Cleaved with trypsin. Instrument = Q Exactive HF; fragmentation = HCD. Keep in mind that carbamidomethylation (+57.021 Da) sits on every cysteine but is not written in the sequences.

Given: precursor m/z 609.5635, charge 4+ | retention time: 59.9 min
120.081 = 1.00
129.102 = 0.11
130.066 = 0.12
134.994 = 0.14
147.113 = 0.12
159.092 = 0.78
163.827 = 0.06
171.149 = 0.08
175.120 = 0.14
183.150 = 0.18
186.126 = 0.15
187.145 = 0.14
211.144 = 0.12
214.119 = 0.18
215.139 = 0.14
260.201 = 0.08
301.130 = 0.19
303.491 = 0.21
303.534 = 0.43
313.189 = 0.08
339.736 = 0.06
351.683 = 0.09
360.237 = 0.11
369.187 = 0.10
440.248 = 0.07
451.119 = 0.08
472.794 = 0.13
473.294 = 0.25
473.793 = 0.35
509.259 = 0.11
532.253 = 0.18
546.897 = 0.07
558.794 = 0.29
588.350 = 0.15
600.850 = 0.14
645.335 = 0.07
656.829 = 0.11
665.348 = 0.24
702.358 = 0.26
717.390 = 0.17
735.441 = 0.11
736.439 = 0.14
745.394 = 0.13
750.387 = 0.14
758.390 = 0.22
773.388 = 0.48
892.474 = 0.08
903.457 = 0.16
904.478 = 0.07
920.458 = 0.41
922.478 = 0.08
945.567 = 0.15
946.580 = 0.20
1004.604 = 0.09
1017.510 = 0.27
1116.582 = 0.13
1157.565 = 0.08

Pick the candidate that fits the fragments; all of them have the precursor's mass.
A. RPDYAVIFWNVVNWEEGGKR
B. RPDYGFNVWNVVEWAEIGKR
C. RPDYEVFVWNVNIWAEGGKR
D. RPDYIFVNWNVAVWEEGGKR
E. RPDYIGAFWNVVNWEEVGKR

Chosen: E (RPDYIGAFWNVVNWEEVGKR).

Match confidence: high
Fragment ions: 120.081 is F immonium | 159.092 is W immonium | 175.120 is y1 | 186.126 is internal GK | 214.119 is internal NV | 301.130 is internal WN | 313.189 is internal NVV | 351.683 is b6 2+ | 360.237 is y3 | 369.187 is b3 | 509.259 is y8 2+ | 532.253 is b4 | 558.794 is y9 2+ | 588.350 is y5 | 645.335 is b5 | 656.829 is y11-NH3 2+ | 665.348 is y11 2+ | 702.358 is b6 | 717.390 is y6 | 758.390 is y12 2+ | 773.388 is b7 | 892.474 is a8 | 903.457 is y7 | 920.458 is b8 | 1017.510 is y8 | 1116.582 is y9